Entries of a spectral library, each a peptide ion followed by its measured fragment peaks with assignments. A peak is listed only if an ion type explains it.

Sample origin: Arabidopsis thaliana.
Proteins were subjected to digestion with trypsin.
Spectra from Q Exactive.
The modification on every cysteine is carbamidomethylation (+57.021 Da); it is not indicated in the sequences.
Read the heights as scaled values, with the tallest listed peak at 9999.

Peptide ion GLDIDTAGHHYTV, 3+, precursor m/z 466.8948
519.256 ... 3271 [y4]
614.781 ... 2118 [y11^2]
713.341 ... 2149 [y6]
784.375 ... 3318 [y7]
885.421 ... 4194 [y8]
982.442 ... 2834 [y9-H2O]
1000.451 ... 9999 [y9]
Match confidence: near certain, 99%

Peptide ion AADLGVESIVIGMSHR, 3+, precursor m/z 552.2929
530.249 ... 891 [y4]
570.251 ... 487 [y5-NH3]
587.274 ... 8686 [y5]
642.843 ... 1699 [y12^2]
700.358 ... 8676 [y6]
799.428 ... 9999 [y7]
912.507 ... 3017 [y8]
999.545 ... 5688 [y9]
1128.586 ... 6855 [y10]
Match confidence: near certain, 99%